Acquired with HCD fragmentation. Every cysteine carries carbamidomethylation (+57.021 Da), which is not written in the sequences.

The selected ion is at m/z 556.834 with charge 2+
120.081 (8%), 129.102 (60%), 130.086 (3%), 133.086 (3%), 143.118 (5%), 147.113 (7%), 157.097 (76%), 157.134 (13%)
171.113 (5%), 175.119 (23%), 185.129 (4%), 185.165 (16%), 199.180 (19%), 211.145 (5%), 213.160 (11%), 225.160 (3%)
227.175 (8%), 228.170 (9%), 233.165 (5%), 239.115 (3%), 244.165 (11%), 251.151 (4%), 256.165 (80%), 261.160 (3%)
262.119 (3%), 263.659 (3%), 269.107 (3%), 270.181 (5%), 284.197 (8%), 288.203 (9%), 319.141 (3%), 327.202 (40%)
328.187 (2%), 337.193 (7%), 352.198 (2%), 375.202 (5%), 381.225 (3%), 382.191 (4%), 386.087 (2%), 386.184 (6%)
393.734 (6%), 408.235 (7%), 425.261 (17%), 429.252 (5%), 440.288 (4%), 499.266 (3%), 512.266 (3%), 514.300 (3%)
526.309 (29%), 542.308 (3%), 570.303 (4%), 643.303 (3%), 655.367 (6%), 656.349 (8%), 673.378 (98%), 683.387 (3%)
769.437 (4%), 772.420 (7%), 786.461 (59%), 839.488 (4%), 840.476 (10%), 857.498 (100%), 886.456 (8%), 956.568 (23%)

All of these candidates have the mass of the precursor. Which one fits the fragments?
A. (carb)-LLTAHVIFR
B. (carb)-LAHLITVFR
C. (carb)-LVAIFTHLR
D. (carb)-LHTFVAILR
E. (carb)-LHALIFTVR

Best fit: C

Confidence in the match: high
Ions assigned:
ion	m/z
y1	175.119
y2	288.203
y3	425.261
y4	526.309
y4^2	263.659
y5	673.378
y5^2	337.193
y6	786.461
y6^2	393.734
y7	857.498
y7^2	429.252
y8	956.568
b1	157.097
b2	256.165
b3	327.202
b4	440.288
y3-NH3	408.235
y5-H2O	655.367
y5-NH3	656.349
y5-H2O^2	328.187
y6-NH3	769.437
y7-H2O	839.488
y7-NH3	840.476
a1	129.102
a2	228.170
VA-CO internal	143.118
AI-CO internal	157.134
VA internal	171.113
AI internal	185.129
IF-CO internal	233.165
TH internal	239.115
HL internal	251.151
IF internal	261.160
VAI internal	284.197
THL internal	352.198
FTH internal	386.184
IFTH internal	499.266
imm. F	120.081